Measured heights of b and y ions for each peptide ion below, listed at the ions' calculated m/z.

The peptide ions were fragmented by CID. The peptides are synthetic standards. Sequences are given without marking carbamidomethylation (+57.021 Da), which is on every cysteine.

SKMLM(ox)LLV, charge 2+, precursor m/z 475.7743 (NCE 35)
[216.134, 14] b2
[231.170, 6] y2
[344.254, 12] y3
[347.175, 2] b3
[360.693, 5] b6++
[417.235, 100] b7++
[432.258, 3] y7++
[460.259, 12] b4
[491.290, 11] y4
[607.294, 19] b5
[720.378, 18] b6
[735.414, 11] y6
[833.462, 56] b7

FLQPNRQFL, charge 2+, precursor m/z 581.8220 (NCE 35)
[261.160, 13] b2
[279.170, 5] y2
[389.218, 28] b3
[442.741, 26] b7++
[451.746, 19] y7++
[508.288, 6] y8++
[516.275, 46] b8++
[563.330, 3] y4
[756.415, 3] b6
[774.426, 100] y6
[884.474, 7] b7
[902.484, 13] y7
[1031.542, 1] b8

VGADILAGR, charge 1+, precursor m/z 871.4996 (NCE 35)
[343.161, 3] b4
[416.262, 4] y4
[456.245, 3] b5
[529.346, 100] y5
[569.329, 5] b6
[640.366, 2] b7
[644.373, 3] y6
[697.388, 2] b8
[715.410, 4] y7

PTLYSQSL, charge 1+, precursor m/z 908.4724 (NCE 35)
[312.192, 14] b3
[347.193, 3] y3
[434.225, 6] y4
[475.255, 40] b4
[562.287, 25] b5
[597.288, 25] y5
[690.346, 64] b6
[710.372, 20] y6
[777.378, 100] b7
[811.420, 3] y7

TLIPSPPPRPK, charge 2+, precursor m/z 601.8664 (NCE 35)
[215.139, 12] b2
[244.166, 1] y2
[297.690, 3] y5++
[328.223, 8] b3
[346.216, 42] y6++
[389.732, 5] y7++
[425.276, 1] b4
[438.259, 100] y8++
[480.287, 2] b9++
[494.801, 27] y9++
[497.319, 3] y4
[512.308, 3] b5
[594.372, 5] y5
[691.425, 18] y6
[778.457, 4] y7
[875.510, 64] y8
[959.567, 2] b9
[988.594, 1] y9
[1056.620, 5] b10

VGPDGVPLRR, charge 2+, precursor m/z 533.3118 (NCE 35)
[157.097, 1] b2
[175.119, 15] y1
[254.150, 2] b3
[320.716, 1] y5++
[331.220, 5] y2
[349.227, 100] y6++
[369.177, 6] b4
[406.741, 2] y7++
[426.198, 3] b5
[444.304, 1] y3
[446.256, 6] b9++
[455.267, 13] y8++
[483.778, 11] y9++
[525.267, 9] b6
[541.357, 13] y4
[640.425, 1] y5
[697.447, 6] y6
[735.404, 2] b8
[891.505, 6] b9
[909.526, 2] y8

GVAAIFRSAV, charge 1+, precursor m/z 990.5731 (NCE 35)
[299.171, 7] b4
[412.255, 16] b5
[432.257, 7] y4
[559.324, 16] b6
[579.325, 9] y5
[692.409, 7] y6
[715.425, 100] b7
[763.446, 14] y7
[802.457, 30] b8
[834.483, 7] y8
[873.494, 77] b9
[933.552, 5] y9

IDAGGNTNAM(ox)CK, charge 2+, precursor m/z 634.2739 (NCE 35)
[229.118, 14] b2
[300.155, 9] b3
[307.143, 18] y2
[357.177, 4] b4
[414.198, 5] b5
[427.678, 1] y7++
[454.179, 21] y3
[456.189, 3] y8++
[484.700, 9] y9++
[520.218, 100] y10++
[525.216, 19] y4
[528.241, 6] b6
[577.732, 20] y11++
[639.259, 4] y5
[740.307, 26] y6
[743.332, 5] b8
[814.369, 12] b9
[854.349, 15] y7
[911.371, 19] y8
[961.404, 7] b10
[968.392, 35] y9
[1039.430, 23] y10
[1121.435, 2] b11
[1154.457, 5] y11